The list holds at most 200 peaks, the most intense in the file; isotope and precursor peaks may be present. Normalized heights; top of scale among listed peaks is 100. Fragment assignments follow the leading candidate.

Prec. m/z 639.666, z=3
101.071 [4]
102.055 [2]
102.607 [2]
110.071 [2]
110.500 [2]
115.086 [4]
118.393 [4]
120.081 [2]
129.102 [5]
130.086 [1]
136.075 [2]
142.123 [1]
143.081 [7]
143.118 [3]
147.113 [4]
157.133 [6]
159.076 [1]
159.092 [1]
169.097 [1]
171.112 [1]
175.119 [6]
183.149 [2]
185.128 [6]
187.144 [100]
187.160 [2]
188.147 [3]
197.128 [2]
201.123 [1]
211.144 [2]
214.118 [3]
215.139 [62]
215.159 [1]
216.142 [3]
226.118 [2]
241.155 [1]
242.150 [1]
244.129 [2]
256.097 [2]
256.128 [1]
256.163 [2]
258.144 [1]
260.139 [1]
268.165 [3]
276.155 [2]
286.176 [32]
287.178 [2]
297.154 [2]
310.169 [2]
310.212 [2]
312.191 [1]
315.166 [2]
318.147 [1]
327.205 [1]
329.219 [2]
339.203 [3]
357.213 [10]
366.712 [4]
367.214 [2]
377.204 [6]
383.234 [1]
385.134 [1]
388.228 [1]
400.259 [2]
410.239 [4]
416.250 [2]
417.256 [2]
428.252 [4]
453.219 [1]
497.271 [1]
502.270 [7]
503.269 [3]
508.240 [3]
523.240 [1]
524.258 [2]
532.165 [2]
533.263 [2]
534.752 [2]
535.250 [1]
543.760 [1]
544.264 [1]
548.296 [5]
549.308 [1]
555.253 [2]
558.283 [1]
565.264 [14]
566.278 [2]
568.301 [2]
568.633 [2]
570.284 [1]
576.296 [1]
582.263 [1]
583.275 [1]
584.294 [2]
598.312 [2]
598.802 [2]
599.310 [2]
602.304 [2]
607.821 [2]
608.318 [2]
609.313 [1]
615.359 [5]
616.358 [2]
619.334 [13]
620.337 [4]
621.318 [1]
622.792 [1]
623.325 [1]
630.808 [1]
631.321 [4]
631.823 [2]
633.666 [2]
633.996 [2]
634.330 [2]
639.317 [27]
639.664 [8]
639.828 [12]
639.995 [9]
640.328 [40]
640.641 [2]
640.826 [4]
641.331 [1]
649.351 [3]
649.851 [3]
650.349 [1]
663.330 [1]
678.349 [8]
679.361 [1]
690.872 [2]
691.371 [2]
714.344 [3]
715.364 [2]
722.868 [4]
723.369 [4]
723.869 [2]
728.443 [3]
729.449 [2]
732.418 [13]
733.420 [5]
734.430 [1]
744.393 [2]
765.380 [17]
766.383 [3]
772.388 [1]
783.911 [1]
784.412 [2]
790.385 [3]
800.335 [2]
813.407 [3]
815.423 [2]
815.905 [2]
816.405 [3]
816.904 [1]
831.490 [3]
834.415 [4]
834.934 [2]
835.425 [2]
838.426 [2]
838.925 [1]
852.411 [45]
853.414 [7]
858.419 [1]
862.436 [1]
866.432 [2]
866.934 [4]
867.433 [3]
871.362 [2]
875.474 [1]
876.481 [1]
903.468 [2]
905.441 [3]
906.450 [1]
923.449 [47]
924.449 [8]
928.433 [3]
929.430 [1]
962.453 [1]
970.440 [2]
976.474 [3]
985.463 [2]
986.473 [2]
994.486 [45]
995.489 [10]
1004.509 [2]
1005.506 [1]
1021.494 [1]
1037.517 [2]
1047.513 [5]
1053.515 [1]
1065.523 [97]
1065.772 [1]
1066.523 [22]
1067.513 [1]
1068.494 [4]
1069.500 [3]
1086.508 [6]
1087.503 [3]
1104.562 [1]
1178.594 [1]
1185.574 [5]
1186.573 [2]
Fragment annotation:
- 175.119: y1
- 548.296: y4
- 619.334: y5
- 310.169: y5^2
- 732.418: y6
- 366.712: y6^2
- 831.490: y7
- 416.250: y7^2
- 568.301: y15^3
- 714.344: b6
- 813.407: b7
- 928.433: b8
- 985.463: b9
- 1086.508: b10
- 543.760: b10^2
- 1185.574: b11
- 602.304: y5-NH3
- 1068.494: b10-H2O
- 534.752: b10-H2O^2
- 584.294: b11-H2O^2
- 633.666: precursor-H2O^3
- 639.664: precursor^3
- 102.055: imm(E)
- 367.214: y6^2 13C
- 535.250: b10-H2O^2 13C
- 544.264: b10^2 13C
- 568.633: y15^3 13C
- 620.337: y5 13C
- 633.996: precursor-H2O^3 13C
- 634.330: precursor-H2O^3 13C2
- 639.995: precursor^3 13C
- 733.420: y6 13C
- 929.430: b8 13C
- 986.473: b9 13C
- 1069.500: b10-H2O 13C
- 1087.503: b10 13C
- 1186.573: b11 13C
Likeliest peptide: VN(+0.98)DREVVDGTVIAMNKR (0.35) or something else (0.65)
Precursor neutral mass: 1915.976 Da

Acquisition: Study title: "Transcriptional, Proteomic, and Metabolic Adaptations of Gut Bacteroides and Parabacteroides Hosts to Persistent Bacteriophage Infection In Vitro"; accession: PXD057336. The digest was prepared with trypsin. The measurements used Orbitrap Exploris 480 as the mass spectrometer and HCD for fragmentation.